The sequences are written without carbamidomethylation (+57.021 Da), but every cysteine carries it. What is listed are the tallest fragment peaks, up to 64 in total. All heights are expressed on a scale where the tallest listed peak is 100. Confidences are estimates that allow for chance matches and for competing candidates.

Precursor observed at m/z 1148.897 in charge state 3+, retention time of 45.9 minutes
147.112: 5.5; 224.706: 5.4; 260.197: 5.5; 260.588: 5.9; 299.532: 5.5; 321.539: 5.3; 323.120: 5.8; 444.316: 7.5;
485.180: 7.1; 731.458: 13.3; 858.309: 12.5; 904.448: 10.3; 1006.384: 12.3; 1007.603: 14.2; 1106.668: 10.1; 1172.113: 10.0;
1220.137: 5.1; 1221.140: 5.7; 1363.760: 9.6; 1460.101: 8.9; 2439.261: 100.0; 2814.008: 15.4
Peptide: QMQGGMGQGMPPPDSPVVDTAEQVYISSLALLK [strong, 90%]
Explained intensity: 72% | Bonds covered: 8 of 32 | Source protein: 26S proteasome regulatory complex subunit RPN11, putative (ACA1_073080, L8HDT5) | Residues: 10-42 | Neutral mass: 3443.669 Da
Peak identities:
2439.261  y23
1007.603  y9
731.458  y7
858.309  b9-NH3
1006.384  b10
1106.668  y10
1363.760  y12
444.316  y4
485.180  b5-NH3
260.197  y2
147.112  y1
1220.137  y23(2+)

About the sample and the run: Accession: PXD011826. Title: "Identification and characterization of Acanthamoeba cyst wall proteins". The analysed material came from Acanthamoeba castellanii str. Neff. Sample details: strain: Neff; material: purified mature cyst walls. Digested with trypsin.